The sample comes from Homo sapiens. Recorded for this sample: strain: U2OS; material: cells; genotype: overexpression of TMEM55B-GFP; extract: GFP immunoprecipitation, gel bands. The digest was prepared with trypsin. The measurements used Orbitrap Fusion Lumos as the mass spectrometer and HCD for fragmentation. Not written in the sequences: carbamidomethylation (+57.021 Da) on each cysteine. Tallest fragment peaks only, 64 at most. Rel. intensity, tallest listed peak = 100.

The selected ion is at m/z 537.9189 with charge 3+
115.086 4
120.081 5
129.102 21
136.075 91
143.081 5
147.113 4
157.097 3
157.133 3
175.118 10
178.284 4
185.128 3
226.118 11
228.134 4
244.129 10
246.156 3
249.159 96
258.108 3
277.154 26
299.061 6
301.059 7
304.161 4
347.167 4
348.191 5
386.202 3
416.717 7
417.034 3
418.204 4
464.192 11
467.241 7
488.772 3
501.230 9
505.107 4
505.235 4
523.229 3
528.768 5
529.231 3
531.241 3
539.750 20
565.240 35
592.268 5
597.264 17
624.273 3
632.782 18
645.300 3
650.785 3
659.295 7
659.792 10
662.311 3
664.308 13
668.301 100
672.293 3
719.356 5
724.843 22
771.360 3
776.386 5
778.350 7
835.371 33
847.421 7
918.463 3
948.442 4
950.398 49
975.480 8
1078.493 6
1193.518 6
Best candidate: YLAADKDGNVTCER
How sure: 99%
Monoisotopic mass: 1610.7359 Da
Mass error: -0.6 ppm
Matched intensity: 79%
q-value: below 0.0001
Protein: Fascin (FSCN1, Q16658)
Protein's organism: Homo sapiens
Stretches of unproven order: none
Ions assigned:
mz,ion
115.086,int AA-CO
136.075,Y immonium
143.081,int AA
157.133,int LA-CO
175.118,y1+
185.128,int LA
244.129,int DK
249.159,a2+
258.108,int AAD
277.154,b2+
304.161,y2+
348.191,b3+
386.202,int AADK
464.192,y3+
531.241,y9-NH3++
539.750,y9++
565.240,y4+
597.264,y10++
624.273,y11-NH3++
632.782,y11++
659.295,y12-H2O++
659.792,y12-NH3++
664.308,y5+
668.301,y12++
724.843,y13++
778.350,y6+
835.371,y7+
948.442,b9+
950.398,y8+
1078.493,y9+
1193.518,y10+